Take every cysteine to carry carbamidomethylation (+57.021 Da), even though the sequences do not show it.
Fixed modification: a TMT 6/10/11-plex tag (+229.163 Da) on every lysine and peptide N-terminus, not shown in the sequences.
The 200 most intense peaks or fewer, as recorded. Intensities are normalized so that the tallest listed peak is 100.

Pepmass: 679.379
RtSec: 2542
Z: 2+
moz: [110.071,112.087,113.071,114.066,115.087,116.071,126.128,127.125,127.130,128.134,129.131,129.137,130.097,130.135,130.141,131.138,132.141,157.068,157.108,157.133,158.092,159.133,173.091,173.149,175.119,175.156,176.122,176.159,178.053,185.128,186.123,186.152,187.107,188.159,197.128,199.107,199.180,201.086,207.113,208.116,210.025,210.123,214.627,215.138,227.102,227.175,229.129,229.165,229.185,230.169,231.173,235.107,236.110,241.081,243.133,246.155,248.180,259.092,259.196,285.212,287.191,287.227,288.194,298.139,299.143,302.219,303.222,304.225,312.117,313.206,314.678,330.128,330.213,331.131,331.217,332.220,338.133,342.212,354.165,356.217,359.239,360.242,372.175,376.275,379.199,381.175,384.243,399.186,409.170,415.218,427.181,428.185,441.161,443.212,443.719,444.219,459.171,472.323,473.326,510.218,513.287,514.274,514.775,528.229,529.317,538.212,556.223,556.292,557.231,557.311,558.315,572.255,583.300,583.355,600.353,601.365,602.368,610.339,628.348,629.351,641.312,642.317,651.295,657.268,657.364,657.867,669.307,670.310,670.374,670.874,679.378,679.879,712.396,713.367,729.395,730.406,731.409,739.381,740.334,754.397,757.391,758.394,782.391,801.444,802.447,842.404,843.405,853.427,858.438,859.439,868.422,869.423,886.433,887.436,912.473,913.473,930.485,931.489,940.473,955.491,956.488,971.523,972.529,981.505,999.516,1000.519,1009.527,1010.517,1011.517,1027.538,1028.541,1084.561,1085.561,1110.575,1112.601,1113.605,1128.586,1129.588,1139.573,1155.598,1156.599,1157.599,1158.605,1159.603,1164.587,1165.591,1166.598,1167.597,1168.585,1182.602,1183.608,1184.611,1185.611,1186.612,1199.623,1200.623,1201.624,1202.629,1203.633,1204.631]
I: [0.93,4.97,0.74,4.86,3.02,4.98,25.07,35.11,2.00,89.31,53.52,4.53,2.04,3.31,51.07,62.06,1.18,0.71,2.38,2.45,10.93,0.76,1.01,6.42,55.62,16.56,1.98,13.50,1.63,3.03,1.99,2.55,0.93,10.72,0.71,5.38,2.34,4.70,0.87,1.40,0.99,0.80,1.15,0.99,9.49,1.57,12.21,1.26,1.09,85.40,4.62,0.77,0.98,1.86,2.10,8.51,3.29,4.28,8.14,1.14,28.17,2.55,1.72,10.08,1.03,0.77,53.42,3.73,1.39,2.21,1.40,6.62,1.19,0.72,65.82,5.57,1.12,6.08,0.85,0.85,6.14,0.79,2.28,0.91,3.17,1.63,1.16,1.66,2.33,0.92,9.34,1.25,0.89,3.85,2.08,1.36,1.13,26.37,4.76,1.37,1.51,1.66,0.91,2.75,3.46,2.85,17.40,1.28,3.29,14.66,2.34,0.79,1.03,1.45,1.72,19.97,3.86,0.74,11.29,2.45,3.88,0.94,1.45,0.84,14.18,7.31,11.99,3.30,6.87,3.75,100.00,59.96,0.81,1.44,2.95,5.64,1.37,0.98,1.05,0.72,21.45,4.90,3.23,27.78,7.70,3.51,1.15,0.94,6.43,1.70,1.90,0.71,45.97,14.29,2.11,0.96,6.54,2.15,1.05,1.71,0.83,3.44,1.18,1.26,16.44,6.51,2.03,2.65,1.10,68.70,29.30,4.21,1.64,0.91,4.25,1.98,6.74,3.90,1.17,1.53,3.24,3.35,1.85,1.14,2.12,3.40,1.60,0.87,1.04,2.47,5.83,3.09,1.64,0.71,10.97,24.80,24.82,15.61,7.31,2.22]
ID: TPEAEEIIAR (0.99)
PTMs: only the fixed ones
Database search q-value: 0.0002
Measured neutral mass: 1356.743 Da
Residues whose order the peaks leave open: none
Interpreted peaks: 679.378 precursor++, 128.134 reporter ion, 230.169 intact tag, 1027.538 y9+, 331.217 b1+, 131.138 reporter ion, 679.879 precursor++ M+1, 175.119 y1+, 129.131 reporter ion, 303.222 a1+, 130.141 reporter ion, 886.433 b6+, 127.125 reporter ion, 1028.541 y9+ M+1, 801.444 y7+, 472.323 y4+, 126.128 reporter ion, 757.391 b5+, 601.365 y5+, 556.223 internal-PEAEE, 999.516 b7+, 557.311 b3+, 887.436 b6+ M+1, 229.129 y2-NH3+, 669.307 internal-PEAEEI, 628.348 b4+, 158.092 y1-NH3+, 298.139 internal-PEA, 227.102 internal-PE, 427.181 internal-PEAE, 246.155 y2+, 802.447 y7+ M+1, 670.374 precursor-H2O++, 330.128 internal-EAE, 930.485 y8+, 1000.519 b7+ M+1, 858.438 a6+, 359.239 y3+, 342.212 y3-NH3+, 730.406 y6+, 332.220 b1+ M+1, 199.107 internal-PE-CO, 112.087 imm R-NH3, 758.394 b5+ M+1, 473.326 y4+ M+1, 201.086 internal-EA, 231.173 intact tag M+1, 129.137 reporter ion, 259.092 internal-EE, 1112.601 b8+, 602.368 y5+ M+1, 443.212 internal-AEEI, 670.874 precursor-H2O++ M+1, 304.225 a1+ M+1, 529.317 a3+, 971.523 a7+, 130.135 reporter ion, 670.310 internal-PEAEEI M+1, 557.231 internal-PEAEE M+1, 185.128 internal-IA, 729.395 a5+, 1010.517 y9-NH3+, 157.133 internal-IA-CO, 629.351 b4+ M+1, 157.108 y1-H2O+, 199.180 internal-II-CO, 558.315 b3+ M+1, 372.175 internal-EEI, 931.489 y8+ M+1, 912.473 y8-H2O+, 243.133 internal-EI, 1009.527 y9-H2O+, 127.130 reporter ion, 176.122 y1+ M+1, 1113.605 b8+ M+1, 868.422 b6-H2O+, 241.081 internal-EE-H2O, 600.353 a4+, 859.439 a6+ M+1, 514.274 y9++, 227.175 internal-II, 583.355 y5-H2O+, 312.117 internal-EAE-H2O, 731.409 y6+ M+1, 444.219 internal-AEEI M+1, 981.505 b7-H2O+, 428.185 internal-PEAE M+1, 972.529 a7+ M+1, 132.141 reporter ion M+1, 459.171 internal-EAEE, 1011.517 y9-NH3+ M+1, 299.143 internal-PEA M+1, 173.091 internal-EA-CO, 215.138 internal-EI-CO, 739.381 b5-H2O+, 913.473 y8-H2O+ M+1, 514.775 y9++ M+1, 356.217 internal-EII, 354.165 internal-EEI-H2O, 712.396 y6-H2O+, 360.242 y3+ M+1, 610.339 b4-H2O+, 331.131 internal-EAE M+1, 869.423 b6-H2O+ M+1

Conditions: The enzyme used for digestion was trypsin.